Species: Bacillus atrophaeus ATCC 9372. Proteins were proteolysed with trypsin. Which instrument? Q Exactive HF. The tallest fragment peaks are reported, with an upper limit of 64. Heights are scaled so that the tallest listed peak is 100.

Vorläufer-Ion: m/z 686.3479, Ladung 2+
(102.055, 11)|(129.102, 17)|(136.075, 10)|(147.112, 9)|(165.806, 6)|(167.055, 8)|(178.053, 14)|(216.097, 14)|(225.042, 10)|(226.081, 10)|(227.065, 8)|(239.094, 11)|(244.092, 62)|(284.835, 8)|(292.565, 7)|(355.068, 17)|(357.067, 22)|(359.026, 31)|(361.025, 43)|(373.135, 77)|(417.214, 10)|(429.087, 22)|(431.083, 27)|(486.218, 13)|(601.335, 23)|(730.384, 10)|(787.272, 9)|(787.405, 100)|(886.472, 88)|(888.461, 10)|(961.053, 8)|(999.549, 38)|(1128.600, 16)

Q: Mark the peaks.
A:
601.335  y5
730.384  y6 +E
787.405  y7 +G
886.472  y8 +V
999.549  y9 +I
1128.600  y10 +E
244.092  b2 +NE
373.135  b3 +E
486.218  b4 +I
226.081  b2-H2O
227.065  b2-NH3
216.097  a2
102.055  immonium E

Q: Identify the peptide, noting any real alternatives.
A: NEEIVGEAIQNR
Estimated confidence: near certain, 99%

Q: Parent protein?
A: NADPH-dependent aldo-keto reductase (BATR1942_10100, A0ABM5LYE0), residues 56 to 67.

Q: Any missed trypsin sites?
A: Zero.

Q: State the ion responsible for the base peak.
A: For m/z 787.405, the assignment is y7: the last 7 residues (GEAIQNR), charge 1+.